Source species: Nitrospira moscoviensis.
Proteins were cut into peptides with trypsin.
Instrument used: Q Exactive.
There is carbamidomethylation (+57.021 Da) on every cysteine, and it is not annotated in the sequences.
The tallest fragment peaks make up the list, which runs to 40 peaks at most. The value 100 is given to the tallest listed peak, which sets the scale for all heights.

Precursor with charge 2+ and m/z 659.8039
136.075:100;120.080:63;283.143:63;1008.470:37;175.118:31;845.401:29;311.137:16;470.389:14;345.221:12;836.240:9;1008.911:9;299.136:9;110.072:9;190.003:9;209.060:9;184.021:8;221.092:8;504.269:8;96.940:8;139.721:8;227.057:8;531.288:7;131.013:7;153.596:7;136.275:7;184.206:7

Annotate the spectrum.
120.080: immonium F, 136.075: immonium Y, 175.118: y1, 221.092: internal YG, 283.143: a2, 311.137: b2, 345.221: y3, 531.288: y5, 845.401: y8, 1008.470: y9

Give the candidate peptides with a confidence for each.
FYYGEQGEAVR
Assignment confidence: high, 99%